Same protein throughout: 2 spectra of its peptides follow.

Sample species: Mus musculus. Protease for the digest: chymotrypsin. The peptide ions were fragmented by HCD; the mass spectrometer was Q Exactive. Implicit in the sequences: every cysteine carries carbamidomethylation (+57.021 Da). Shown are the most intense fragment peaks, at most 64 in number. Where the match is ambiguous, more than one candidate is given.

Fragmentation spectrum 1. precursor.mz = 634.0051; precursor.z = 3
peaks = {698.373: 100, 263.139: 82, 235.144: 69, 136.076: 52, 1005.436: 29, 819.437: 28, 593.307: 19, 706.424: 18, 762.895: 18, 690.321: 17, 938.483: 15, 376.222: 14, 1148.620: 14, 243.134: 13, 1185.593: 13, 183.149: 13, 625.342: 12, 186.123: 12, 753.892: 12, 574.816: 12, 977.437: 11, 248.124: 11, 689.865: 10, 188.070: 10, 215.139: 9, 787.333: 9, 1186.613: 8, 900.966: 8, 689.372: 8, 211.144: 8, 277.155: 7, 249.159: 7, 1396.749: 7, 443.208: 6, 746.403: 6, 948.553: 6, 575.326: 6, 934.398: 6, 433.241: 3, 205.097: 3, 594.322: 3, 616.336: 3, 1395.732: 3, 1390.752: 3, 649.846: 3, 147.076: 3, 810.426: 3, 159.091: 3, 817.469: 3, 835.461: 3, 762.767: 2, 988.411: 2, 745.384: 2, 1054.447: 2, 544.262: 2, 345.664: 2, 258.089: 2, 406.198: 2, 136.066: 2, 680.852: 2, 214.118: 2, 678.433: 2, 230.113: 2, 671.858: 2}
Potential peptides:
#1 VYLEPLPRELPCGKTQ, probability 99%
Identified fragments:
mz,ion
147.08,y1
248.12,y2
433.24,y4
690.32,y6
345.66,y6++
1185.59,y10
593.31,y10++
649.85,y11++
1395.73,y12
698.37,y12++
819.44,y14++
900.97,y15++
263.14,b2
376.22,b3
762.90,b13++
230.11,y2-H2O
689.37,y12-H2O++
689.87,y12-NH3++
810.43,y14-H2O++
753.89,b13-H2O++
235.14,a2
183.15,internal PL-CO
186.12,internal GK
211.14,internal PL
215.14,internal LE-CO
243.13,internal LE
249.16,internal YL-CO
258.09,internal PC
277.16,internal YL
406.20,internal YLE
443.21,internal PCGK
706.42,internal PLPREL
136.08,Imm-Y

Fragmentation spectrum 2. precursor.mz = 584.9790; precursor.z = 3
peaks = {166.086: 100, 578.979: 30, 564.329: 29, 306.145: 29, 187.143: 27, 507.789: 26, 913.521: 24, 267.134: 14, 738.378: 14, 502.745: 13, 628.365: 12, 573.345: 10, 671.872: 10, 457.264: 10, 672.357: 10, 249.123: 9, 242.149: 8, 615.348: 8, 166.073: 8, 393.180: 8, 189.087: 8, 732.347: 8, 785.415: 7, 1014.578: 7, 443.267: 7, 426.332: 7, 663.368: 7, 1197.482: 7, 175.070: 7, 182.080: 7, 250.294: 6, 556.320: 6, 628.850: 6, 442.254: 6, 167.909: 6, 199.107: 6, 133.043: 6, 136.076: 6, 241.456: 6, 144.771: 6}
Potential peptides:
#1 TSARKAAQVTIQSSGTF, probability 99%
Identified fragments:
mz,ion
166.09,y1
267.13,y2
189.09,b2
913.52,b9
457.26,b9++
1014.58,b10
507.79,b10++
564.33,b11++
628.37,b12++
671.87,b13++
249.12,y2-H2O
306.15,y3-H2O
393.18,y4-H2O
663.37,b13-NH3++
785.42,b16-H2O++
578.98,precursor-H2O+++
175.07,internal SS
242.15,internal IQ

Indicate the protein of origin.
Alpha-2-macroglobulin (A2M, Q7SIH1, Bos taurus).